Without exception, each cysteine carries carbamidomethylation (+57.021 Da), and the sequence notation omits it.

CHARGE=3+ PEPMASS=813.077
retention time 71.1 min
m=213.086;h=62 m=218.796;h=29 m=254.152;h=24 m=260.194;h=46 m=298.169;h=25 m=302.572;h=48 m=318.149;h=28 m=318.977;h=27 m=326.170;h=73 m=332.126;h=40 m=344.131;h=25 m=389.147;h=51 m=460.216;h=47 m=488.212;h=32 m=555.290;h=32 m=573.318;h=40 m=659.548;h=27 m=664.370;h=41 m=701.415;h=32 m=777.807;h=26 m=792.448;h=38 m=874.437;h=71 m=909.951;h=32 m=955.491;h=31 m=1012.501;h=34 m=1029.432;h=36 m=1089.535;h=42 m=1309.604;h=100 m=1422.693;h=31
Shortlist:
- EGYGVIAPDLLGYGDTDKPTDLK, probability 90%
Elemental formula: C109H169N25O38
Theoretical neutral mass: 2436.2060 Da
Intensity explained: 56%
Cleavages seen: 8 of 22
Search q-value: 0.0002
Ions assigned: 260.194 = y2; 573.318 = y5; 701.415 = y6; 1089.535 = y10; 1309.604 = y12; 1422.693 = y13; 874.437 = y16²⁺; 909.951 = y17²⁺; 332.126 = b3-H2O; 389.147 = b4-H2O; 488.212 = b5-H2O; 213.086 = int PD; 326.170 = int PDL

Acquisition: The biological source of the sample is Aspergillus brasiliensis CBS 101740. Recorded for this sample: strain: CBS 101740; material: conidia; treatment: pulsed light; dose: 1.24 J/cm2. Enzyme used for proteolysis: trypsin. Mass spectrometer used: Q Exactive HF.